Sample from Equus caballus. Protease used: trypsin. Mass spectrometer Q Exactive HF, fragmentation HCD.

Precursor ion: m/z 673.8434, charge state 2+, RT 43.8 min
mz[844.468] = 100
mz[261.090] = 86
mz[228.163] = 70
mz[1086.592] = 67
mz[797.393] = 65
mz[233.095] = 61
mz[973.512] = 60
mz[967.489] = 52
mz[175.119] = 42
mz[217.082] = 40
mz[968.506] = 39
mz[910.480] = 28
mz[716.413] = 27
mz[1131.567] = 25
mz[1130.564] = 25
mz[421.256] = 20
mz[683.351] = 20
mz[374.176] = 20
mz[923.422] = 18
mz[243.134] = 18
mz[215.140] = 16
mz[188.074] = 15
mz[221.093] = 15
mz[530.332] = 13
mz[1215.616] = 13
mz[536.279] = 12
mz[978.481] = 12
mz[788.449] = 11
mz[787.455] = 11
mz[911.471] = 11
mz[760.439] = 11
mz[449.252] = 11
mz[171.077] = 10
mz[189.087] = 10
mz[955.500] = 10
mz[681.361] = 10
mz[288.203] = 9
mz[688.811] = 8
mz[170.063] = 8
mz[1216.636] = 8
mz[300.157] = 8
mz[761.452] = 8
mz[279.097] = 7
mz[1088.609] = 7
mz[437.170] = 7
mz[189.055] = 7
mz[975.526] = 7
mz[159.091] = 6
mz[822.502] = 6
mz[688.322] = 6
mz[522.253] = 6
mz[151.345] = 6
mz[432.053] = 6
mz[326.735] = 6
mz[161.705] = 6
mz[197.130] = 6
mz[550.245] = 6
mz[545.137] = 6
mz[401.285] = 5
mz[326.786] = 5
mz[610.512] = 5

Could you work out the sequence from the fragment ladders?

Precursor neutral mass is 1345.672 Da (m/z 673.8434, charge state 2+).

y ladder (C-terminus first), start = water + proton (19.018):
y1 175.119: +156.101 = R
y2 288.203: +113.084 = L/I
y3 401.285: +113.082 = L/I
y4 530.332: +129.047 = E
y5 716.413: +186.081 = W
y6 787.455: +71.042 = A
y7 844.468: +57.013 = G
y8 973.512: +129.044 = E
y9 1086.592: +113.080 = L/I
y10 1215.616: +129.024 = E
Step from the last y ion to MH+: 131.06 = M

With a proton (1.007) as the starting point, the b ladder from the N-terminus reads:
b2 261.090: +260.083 = a gap consistent with E + M
b3 374.176: +113.086 = L/I

Answer: the peptide is MELEGAWELLR, with calculated mass 1345.670 Da. Note that the steps do not separate L from I.

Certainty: 99%
Peak labels:
159.091 → W immonium
175.119 → y1+
215.140 → int. EL-CO
233.095 → a2+
243.134 → int. EL
261.090 → b2+
288.203 → y2+
300.157 → int. LEG
374.176 → b3+
401.285 → y3+
530.332 → y4+
716.413 → y5+
787.455 → y6+
844.468 → y7+
955.500 → y8-H2O+
973.512 → y8+
1086.592 → y9+
1215.616 → y10+